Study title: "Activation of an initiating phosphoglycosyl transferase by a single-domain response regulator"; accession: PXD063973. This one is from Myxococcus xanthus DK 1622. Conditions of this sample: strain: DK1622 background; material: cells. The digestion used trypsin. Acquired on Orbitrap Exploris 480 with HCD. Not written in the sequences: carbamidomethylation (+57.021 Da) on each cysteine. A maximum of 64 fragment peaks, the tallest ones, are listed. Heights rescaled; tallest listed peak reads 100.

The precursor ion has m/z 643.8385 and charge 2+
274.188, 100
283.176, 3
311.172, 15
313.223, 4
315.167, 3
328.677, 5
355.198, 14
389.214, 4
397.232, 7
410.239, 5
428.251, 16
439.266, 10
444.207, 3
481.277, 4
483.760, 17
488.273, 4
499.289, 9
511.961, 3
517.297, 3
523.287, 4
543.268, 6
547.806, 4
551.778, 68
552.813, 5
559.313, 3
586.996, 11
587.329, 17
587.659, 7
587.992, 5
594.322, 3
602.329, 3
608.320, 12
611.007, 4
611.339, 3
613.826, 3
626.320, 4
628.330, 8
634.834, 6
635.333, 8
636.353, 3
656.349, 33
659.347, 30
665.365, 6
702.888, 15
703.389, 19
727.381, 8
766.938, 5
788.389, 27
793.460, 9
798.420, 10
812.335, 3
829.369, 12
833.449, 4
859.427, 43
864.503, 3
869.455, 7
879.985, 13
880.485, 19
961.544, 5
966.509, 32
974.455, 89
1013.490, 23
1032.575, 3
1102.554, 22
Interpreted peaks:
| m/z | ion |
|---|---|
| 274.188 | y2 |
| 313.223 | b3 |
| 315.167 | KDA internal |
| 389.214 | y3 |
| 410.239 | b4-H2O |
| 428.251 | b4 |
| 444.207 | KDAE internal |
| 481.277 | b5-H2O |
| 499.289 | b5 |
| 543.268 | y10-NH3^2 |
| 551.778 | y10^2 |
| 602.329 | y5 |
| 608.320 | y11^2 |
| 628.330 | b6 |
| 634.834 | precursor-H2O^2 |
| 635.333 | precursor-H2O^2 isotope |
| 659.347 | y6 |
| 788.389 | y7 |
| 859.427 | y8 |
| 974.455 | y9 |
| 1013.490 | b10 |
| 1102.554 | y10 |
Match: ALKDAEGNVDVR, 0.99
Chemical formula: C53H91N17O20 | Theoretical neutral mass: 1285.6626 Da | Bonds covered: 9 of 11 | From protein: Enoyl-CoA hydratase/isomerase family protein (MXAN_7157, Q1CWF3) | Precursor neutral mass: 1285.662 Da | Order taken from the database: N8-V9, V11-R12